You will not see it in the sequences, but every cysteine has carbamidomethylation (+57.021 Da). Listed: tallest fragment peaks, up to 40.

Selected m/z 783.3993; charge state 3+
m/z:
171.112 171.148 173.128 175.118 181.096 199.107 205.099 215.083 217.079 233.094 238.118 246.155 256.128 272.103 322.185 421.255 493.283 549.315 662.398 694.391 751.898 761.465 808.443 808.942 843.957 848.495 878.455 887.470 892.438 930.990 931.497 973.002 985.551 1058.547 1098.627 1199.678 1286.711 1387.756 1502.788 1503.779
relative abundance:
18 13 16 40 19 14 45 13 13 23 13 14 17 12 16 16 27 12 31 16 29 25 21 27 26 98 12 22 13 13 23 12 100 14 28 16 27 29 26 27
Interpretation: MTGPTSSALDTSTLHSVLQVFR
How sure: 0.99
Theoretical neutral mass: 2347.1842 Da
Error: -3.5 ppm
Intensity explained: 94%
Cleavages seen: 18 of 21
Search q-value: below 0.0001
From protein: Uncharacterized protein (NITMOv2_0519, A0A0K2G7Q4)
Location: 1-22
Precursor neutral mass: 2347.176 Da
Residues the ladder does not order: M1-T2, G3-T5
Fragment matches:
- 985.551: y8
- 848.495: y7
- 205.099: a2
- 175.118: y1
- 662.398: y5
- 1387.756: y12
- 751.898: y13^2
- 1098.627: y9
- 493.283: y8^2
- 1503.779: y13 13C
- 808.942: y14^2 13C
- 1286.711: y11
- 843.957: y15^2
- 1502.788: y13
- 761.465: y6
- 931.497: y17^2 13C
- 233.094: b2
- 887.470: y16^2
- 808.443: y14^2
- 181.096: internal PT-H2O
- 171.112: internal PT-CO
- 256.128: internal TGP
- 694.391: y12^2
- 1199.678: y10
- 421.255: y3
- 322.185: y2
- 1058.547: y20^2
- 199.107: internal PT
- 238.118: internal TGP-H2O
- 215.083: b2-H2O
- 930.990: y17^2
- 217.079: internal DT
- 973.002: y18-NH3^2
- 272.103: b3-H2O
- 549.315: y4
- 878.455: y16-H2O^2

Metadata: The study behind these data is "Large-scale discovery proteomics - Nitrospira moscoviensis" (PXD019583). The sample was taken from Nitrospira moscoviensis. Sample conditions: run type: fraction series; strain: M-1; genome: NZ_CP011801.1; material: cells; medium: NOB mineral salts medium with nitrite; setting: membrane bioreactor, steady state; extract: soluble protein fraction, high pH reversed-phase fractionated; fraction: high pH fraction 8. Proteins were proteolysed with trypsin. MS instrument: Q Exactive.